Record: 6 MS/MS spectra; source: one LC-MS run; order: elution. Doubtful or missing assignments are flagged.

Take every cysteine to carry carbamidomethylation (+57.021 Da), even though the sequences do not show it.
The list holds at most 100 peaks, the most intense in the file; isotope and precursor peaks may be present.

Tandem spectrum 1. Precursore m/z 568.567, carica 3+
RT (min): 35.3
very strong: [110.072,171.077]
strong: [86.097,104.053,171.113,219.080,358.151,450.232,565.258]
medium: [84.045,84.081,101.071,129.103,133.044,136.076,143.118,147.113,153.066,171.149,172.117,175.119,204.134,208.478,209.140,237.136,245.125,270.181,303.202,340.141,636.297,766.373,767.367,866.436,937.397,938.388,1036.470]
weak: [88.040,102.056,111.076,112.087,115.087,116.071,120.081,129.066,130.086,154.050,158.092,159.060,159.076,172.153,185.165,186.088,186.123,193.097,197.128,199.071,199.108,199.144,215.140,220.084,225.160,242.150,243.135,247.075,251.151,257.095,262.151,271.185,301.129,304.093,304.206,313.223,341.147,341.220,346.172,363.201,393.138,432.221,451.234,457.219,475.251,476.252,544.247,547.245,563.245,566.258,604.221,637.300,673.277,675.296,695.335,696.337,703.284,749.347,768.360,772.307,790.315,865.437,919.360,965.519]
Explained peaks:
88.040: a1
104.053: immonium M
110.072: immonium H
111.076: immonium H iso1
112.087: immonium R-NH3
136.076: immonium Y
158.092: y1-NH3
175.119: y1
219.080: a2
220.084: a2 iso1
245.125: y2-NH3
247.075: b2
262.151: y2
304.093: b3
346.172: y3-NH3
358.151: int. GYH
363.201: y3
432.221: y4-H2O
450.232: y4
451.234: y4 iso1
457.219: int. GYHV
547.245: y5-H2O
565.258: y5
566.258: y5 iso1
604.221: b5
636.297: y6
637.300: y6 iso1
675.296: a6
703.284: b6
772.307: b7-H2O
790.315: b7
1036.470: y10-CH4SO
Call: DMGYHVSM(ox)MADSTSR (likely) / DMGYHVSMM(ox)ADSTSR (unlikely)
Protein's organism: Felis catus

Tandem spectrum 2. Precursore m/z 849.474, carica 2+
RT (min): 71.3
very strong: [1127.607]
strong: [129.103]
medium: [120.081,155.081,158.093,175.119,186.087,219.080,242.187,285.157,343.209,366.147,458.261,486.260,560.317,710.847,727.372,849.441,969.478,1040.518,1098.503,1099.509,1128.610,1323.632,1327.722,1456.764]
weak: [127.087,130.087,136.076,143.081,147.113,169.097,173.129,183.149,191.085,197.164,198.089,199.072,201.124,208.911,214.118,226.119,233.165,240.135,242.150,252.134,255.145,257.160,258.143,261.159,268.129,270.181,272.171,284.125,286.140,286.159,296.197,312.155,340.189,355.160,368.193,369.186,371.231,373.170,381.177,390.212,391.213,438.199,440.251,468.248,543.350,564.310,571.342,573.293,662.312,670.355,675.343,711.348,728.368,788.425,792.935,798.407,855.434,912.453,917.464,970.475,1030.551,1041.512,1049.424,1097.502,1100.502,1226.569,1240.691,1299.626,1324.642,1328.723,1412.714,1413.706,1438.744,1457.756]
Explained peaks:
158.093: y1-NH3
175.119: y1
240.135: int. LSG-H2O
242.187: b2
258.143: int. LSG
340.189: int. PIE
371.231: b3
440.251: b4-H2O
458.261: b4
543.350: a5
560.317: y5
564.310: y10(2+)
571.342: b5
675.343: y6
788.425: y7
792.935: y14(2+)
917.464: y8
1030.551: y9
1127.607: y10
1128.610: y10 iso1
1240.691: y11
1327.722: y12
1328.723: y12 iso1
1438.744: y13-H2O
1456.764: y13
1457.756: y13 iso1
Call: IKESLPIEIDQLSGR (confident)
Mods: none
Formula: C74H128N20O25
Protein's organism: Felis catus

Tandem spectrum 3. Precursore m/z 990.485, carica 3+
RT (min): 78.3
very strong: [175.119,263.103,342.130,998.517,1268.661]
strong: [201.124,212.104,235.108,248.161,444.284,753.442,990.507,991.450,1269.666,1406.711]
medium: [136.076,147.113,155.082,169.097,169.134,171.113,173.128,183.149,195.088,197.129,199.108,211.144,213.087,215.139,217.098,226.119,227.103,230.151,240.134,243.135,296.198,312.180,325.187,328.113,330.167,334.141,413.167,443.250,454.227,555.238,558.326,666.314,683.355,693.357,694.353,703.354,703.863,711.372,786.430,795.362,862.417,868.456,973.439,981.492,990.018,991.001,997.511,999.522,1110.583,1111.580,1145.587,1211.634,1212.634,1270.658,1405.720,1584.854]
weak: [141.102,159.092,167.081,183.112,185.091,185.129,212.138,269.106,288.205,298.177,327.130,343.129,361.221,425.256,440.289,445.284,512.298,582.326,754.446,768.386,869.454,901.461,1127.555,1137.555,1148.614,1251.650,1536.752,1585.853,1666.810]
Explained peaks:
147.113: y1
230.151: y2-H2O
235.108: a2
248.161: y2
263.103: b2
298.177: int. PVT
325.187: int. PNL
327.130: int. DPN
328.113: int. PDD
334.141: b3
342.130: int. PED
413.167: int. DAPE
440.289: int. PLTK
444.284: y4
445.284: y4 iso1
555.238: int. PDDIN
558.326: y5
582.326: int. PNLEK
666.314: int. PEDPNL
711.372: int. PNLEKE
786.430: y7
901.461: y8
981.492: y9-NH3
998.517: y9
999.522: y9 iso1
1145.587: y10
1584.854: y14
1585.853: y14 iso1
Call: FDAPEDPNLEKEPLTKFPDDINPVTK (confident)
Mods: none
Formula: C134H205N31O45
Protein's organism: Felis catus

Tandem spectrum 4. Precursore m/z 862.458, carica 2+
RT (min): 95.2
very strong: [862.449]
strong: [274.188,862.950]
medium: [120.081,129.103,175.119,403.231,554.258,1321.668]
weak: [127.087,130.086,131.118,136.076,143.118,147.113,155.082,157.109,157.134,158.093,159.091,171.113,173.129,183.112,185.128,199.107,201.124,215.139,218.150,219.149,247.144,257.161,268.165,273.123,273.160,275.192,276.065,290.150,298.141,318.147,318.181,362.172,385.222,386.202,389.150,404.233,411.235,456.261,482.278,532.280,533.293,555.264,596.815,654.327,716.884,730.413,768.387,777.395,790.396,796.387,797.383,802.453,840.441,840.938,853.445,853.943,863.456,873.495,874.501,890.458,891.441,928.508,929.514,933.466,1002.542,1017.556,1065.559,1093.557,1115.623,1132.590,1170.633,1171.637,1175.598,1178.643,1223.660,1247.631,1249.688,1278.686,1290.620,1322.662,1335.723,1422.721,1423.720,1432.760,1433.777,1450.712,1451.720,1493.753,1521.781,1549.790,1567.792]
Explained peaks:
136.076: immonium Y
157.109: y1-H2O
158.093: y1-NH3
159.091: immonium W
175.119: y1
318.147: int. PGY
716.884: y12(2+)
802.453: y6
873.495: y7
874.501: y7 iso1
1002.542: y8
1115.623: y9
1278.686: y10
1432.760: y12
Call: YKPGYLEATLNWLR (confident)
Mods: none
Formula: C82H122N20O21
Protein's organism: Felis catus

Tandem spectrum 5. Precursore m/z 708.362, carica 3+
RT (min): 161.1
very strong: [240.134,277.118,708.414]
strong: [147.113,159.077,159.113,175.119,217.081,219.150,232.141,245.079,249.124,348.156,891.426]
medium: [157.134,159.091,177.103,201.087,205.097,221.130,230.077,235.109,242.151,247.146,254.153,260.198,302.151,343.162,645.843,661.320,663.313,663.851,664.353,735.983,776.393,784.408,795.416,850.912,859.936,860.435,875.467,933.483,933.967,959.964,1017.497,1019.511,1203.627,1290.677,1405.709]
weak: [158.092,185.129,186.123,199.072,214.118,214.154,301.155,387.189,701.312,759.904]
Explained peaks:
147.113: y1
159.077: b2
240.134: b3-H2O
260.198: y2
348.156: int. FEA
387.189: int. ALDS
645.843: y11(2+)
663.313: y5
759.904: y13(2+)
776.393: y6
795.416: y14(2+)
859.936: y15(2+)
860.435: y15(2+) iso1
891.426: y7
933.483: y16(2+)
1019.511: y8
1203.627: y10
1290.677: y11
1405.709: y12
Call: ASVFEALDSALKDICDQIK (confident)
Mods: only the fixed ones
Formula: C92H151N23O32S
Protein's organism: Felis catus

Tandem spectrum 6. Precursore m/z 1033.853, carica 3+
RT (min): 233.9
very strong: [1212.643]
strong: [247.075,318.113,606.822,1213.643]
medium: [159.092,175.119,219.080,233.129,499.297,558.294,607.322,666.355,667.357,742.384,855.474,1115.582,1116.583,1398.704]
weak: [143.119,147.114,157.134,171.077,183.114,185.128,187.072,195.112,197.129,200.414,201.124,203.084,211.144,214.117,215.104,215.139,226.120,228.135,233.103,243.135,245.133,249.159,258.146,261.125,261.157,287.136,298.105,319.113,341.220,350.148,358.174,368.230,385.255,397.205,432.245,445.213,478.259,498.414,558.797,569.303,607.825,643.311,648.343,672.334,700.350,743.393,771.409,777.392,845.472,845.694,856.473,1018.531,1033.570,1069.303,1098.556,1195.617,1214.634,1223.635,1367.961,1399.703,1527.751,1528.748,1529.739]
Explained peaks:
157.134: int. AI-CO
159.092: immonium W
175.119: y1
183.114: int. SL-H2O
185.128: int. AI
187.072: int. EG
195.112: int. PP
201.124: int. SL
203.084: int. MA
211.144: int. PL
215.104: b2
215.139: int. IE-CO
228.135: int. LN
233.129: int. PY-CO
243.135: int. IE
245.133: int. IM
258.146: int. SLG
261.125: int. PY
358.174: int. PPY
368.230: y3-NH3
385.255: y3
445.213: int. MAIE
499.297: y4
558.294: y9(2+)
558.797: y9(2+) iso1
606.822: y10(2+)
607.322: y10(2+) iso1
607.825: y10(2+) iso2
742.384: y6
743.393: y6 iso1
771.409: b7
855.474: y7
856.473: y7 iso1
1018.531: y8
1098.556: y9-NH3
1115.582: y9
1116.583: y9 iso1
1195.617: y10-NH3
1212.643: y10
1213.643: y10 iso1
1398.704: y12
1399.703: y12 iso1
1527.751: y13
1528.748: y13 iso1
Call: VDIWSLGIMAIEMIEGEPPYLNENPLR (probable)
Mods: none
Formula: C140H219N33O42S2
Protein's organism: Felis catus

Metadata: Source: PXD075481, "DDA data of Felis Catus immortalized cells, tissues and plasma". Origin (species): Felis catus. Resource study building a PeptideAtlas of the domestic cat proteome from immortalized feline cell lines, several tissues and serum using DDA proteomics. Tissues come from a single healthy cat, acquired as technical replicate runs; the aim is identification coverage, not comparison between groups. Enzyme: trypsin. Instrument: Q Exactive HF; fragmentation: HCD.